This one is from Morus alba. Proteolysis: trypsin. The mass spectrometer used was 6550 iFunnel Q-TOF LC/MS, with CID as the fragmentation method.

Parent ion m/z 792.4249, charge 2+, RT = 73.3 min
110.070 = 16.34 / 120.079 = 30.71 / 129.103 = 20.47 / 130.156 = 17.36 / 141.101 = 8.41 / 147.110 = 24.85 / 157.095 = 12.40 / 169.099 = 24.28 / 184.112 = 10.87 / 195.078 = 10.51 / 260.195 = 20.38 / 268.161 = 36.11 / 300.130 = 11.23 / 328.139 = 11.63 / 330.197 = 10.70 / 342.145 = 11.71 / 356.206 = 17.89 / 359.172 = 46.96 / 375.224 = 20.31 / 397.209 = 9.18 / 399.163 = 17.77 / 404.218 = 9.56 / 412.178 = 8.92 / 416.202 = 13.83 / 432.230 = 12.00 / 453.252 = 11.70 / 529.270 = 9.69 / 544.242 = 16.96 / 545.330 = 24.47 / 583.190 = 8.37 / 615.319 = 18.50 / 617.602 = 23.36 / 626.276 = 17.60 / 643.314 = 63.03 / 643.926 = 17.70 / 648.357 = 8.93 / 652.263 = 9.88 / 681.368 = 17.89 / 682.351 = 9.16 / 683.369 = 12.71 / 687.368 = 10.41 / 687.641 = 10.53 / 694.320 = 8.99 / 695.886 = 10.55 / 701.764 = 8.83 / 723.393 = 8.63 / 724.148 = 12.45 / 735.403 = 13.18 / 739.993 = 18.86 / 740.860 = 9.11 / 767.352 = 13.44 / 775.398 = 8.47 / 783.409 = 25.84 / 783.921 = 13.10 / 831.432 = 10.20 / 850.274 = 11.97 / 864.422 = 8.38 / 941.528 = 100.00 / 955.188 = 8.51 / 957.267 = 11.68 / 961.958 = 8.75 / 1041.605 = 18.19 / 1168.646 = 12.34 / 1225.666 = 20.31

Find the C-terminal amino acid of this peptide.
Lysine, written K.

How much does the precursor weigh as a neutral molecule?
First m/z − 1.00728, then × 2: 1582.835 Da.

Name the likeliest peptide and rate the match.
NPFGQVPAVEIGDLK (99%)

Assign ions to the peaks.
120.079 imm. F
129.103 y1-H2O+
147.110 y1+
195.078 b2-NH3+
260.195 y2+
268.161 int(VPA)
342.145 b3-NH3+
359.172 b3+
375.224 y3+
399.163 b4-NH3+
529.270 int(PFGQV)
544.242 b5+
545.330 y5+
615.319 a6+
643.314 b6+
735.403 y14++
783.409 precursor-H2O++
783.921 precursor-NH3++
941.528 y9+
1168.646 y11+
1225.666 y12+

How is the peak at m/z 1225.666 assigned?
The m/z 1225.666 peak is y12+, meaning the last 12 residues (GQVPAVEIGDLK), charge 1+.

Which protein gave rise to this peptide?
glutathione transferase (L484_009076, W9QLQ7, Morus notabilis), residues 50 to 64.